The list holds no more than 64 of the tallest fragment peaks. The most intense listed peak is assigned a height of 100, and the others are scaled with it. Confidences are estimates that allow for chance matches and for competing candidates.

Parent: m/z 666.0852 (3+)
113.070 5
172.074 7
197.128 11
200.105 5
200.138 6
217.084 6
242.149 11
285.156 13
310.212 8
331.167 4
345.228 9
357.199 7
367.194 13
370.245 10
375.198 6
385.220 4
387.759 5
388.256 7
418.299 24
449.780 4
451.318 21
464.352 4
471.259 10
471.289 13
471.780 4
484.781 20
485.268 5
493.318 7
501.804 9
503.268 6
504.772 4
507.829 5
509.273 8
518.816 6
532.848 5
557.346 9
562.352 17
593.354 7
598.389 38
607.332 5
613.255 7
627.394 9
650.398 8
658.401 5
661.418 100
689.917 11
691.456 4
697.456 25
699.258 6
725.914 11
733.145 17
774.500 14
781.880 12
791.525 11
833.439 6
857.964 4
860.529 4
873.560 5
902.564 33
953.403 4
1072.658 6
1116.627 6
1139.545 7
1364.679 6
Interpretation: (+304.21)-ISGVLQLGNIVFK(+304.21) (0.99)
Modified residues: a TMTpro tag on the N-terminus and a TMTpro tag on K13 | Molecular formula: C81[13C]14H160N18[15N]4O23 | Calculated monoisotopic mass: 1995.2378 Da | Protein: Myosin-9 (MYH9, P35579) | Cleavage: one end was not made by the enzyme | Order taken from the database: S2-G3, L7-G8, N9-I10
Peak assignments: 242.149 (int LQ), 285.156 (int LGN), 418.299 (b1), 451.318 (y1), 562.352 (b3), 598.389 (y2), 661.418 (b4), 697.456 (y3), 774.500 (b5), 902.564 (b6), 1072.658 (b8)

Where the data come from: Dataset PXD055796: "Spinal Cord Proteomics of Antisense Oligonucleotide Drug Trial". Organism of origin: Homo sapiens. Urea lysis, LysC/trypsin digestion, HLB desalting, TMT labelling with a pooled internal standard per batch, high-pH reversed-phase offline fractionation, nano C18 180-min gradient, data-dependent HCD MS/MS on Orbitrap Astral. Experimental condition: run type: fraction series; material: spinal cord tissue; extract: high-pH reversed-phase peptide fraction; fraction: 58. Protease for the digest: trypsin. Which instrument and fragmentation? Orbitrap Astral and HCD.